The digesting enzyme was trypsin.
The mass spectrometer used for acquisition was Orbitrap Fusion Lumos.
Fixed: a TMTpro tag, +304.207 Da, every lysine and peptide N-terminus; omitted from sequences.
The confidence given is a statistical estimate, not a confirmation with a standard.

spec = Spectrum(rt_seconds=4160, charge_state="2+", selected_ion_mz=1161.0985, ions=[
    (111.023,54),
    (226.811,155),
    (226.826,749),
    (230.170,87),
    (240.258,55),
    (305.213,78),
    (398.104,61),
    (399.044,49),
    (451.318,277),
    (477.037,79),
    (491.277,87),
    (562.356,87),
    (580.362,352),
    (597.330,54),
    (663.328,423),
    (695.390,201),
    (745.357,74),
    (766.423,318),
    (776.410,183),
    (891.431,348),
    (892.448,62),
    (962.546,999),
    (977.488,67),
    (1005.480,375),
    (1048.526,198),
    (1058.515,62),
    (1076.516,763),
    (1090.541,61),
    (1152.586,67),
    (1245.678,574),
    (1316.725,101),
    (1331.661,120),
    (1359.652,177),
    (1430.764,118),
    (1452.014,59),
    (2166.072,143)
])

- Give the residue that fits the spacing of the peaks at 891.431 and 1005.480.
  The difference is 114.049, which corresponds to asparagine (N), residue mass 114.043.

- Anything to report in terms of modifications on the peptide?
  No.

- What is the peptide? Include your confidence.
    GEGDIDNAPWPVADEK (99%)

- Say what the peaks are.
  tag ion	305.213
y1	451.318
b2	491.277
y2-H2O	562.356
y2	580.362
b4	663.328
y3	695.390
y4	766.423
b5	776.410
b6	891.431
y6	962.546
a7	977.488
b7	1005.480
a8	1048.526
b8-H2O	1058.515
b8	1076.516
prec-NH3++	1152.586
y8	1245.678
y9	1316.725
a10	1331.661
b10	1359.652
y10	1430.764